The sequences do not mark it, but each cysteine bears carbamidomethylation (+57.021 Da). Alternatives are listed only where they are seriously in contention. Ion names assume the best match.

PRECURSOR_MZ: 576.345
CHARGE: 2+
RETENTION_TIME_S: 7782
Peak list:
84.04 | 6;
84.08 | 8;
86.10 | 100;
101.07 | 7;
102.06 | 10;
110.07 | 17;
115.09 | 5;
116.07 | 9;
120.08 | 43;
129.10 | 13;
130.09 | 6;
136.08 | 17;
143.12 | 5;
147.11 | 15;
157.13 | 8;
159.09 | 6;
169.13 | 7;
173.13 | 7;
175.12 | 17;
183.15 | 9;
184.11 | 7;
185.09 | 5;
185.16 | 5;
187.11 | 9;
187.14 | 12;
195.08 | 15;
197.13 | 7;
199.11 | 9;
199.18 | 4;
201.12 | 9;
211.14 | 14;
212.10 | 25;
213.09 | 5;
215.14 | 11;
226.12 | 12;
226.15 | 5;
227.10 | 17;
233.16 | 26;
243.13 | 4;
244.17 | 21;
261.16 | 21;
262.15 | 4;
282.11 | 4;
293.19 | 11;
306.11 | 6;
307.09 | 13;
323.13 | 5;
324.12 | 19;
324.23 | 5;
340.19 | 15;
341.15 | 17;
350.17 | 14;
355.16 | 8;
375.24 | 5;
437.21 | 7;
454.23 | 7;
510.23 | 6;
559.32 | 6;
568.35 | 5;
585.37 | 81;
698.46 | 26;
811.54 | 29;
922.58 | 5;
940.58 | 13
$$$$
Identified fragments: y1 +R (175.12); y2 +S (262.15); y3 +I (375.24); y5 +PL (585.37); y5^2 (293.19); y6 +L (698.46); y7 +L (811.54); y8 +E (940.58); b2 +NP (212.10); b3 +E (341.15); b4 +L (454.23); y5-17 (568.35); y8-18 (922.58); b2-17 (195.08); b3-18 (323.13); b3-17 (324.12); b4-17 (437.21); a2 (184.11); IS-28 internal (173.13); LP-28 internal (183.15); PE-28 internal (199.11); IS internal (201.12); LP internal (211.14); EL-28 internal (215.14); PE internal (227.10); EL internal (243.13); LLP internal (324.23); PEL internal (340.19); E-18 immonium (84.04); L/I immonium (86.10); E immonium (102.06)
Sequence: NPELLPLISR 0.99
Modifications: none
Matched intensity: 59%
Backbone bonds with an ion: 7 of 9
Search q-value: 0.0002
Order taken from the database: N1-P2, P6-L7

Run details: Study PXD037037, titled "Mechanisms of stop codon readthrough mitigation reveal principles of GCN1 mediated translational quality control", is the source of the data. Species in the dataset: Caenorhabditis elegans and Homo sapiens. Protein cleavage by trypsin. Fragmentation: HCD; instrument: Q Exactive HF.